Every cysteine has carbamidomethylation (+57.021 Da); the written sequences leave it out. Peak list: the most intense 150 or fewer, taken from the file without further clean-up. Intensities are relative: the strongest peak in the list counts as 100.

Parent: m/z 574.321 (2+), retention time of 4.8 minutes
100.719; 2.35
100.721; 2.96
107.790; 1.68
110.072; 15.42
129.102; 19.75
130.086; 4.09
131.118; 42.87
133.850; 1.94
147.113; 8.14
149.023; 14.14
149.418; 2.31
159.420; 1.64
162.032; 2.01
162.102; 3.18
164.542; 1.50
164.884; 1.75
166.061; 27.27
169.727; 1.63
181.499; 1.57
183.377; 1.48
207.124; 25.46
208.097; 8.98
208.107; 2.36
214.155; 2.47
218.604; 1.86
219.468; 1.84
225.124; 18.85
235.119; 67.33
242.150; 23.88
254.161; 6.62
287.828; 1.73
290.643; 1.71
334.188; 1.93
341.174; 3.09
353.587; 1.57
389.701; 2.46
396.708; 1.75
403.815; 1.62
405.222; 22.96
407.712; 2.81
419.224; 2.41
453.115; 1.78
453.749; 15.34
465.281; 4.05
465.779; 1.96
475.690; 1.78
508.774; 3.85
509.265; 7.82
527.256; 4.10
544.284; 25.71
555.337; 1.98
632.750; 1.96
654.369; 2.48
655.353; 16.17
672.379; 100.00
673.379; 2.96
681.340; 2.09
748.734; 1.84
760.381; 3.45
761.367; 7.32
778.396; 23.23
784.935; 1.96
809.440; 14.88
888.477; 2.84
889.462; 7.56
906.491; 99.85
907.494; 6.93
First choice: IQPHPRTGNK
Assignment confidence: 99%
Modified residues: none; Molecular formula: C49H82N18O14; Explained intensity: 69%; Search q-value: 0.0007; Protein's organism: Mus musculus; Neutral mass: 1146.627 Da; Stretches of unproven order: I1-Q2, P5-R6, T7-N9
Fragment matches:
y6 672.379
y8 906.491
internal PH 235.119
internal PH-CO 207.124
b2 242.150
y7^2 405.222
y1-H2O 129.102
b2-NH3 225.124
y6-NH3 655.353
immonium H 110.072
y8^2 453.749
y7 809.440
y1 147.113
y9-NH3^2 509.265
y8-NH3 889.462
y8 iso1 907.494
internal PR 254.161
y1-NH3 130.086
y9-H2O^2 508.774
y6 iso1 673.379
y8-H2O 888.477
y6-H2O 654.369
a2 214.155
y4 419.224
y7-NH3^2 396.708

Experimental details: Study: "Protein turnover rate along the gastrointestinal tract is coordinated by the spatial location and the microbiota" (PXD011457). The sample comes from Mus musculus. Enzyme: trypsin. The data were collected using HCD fragmentation.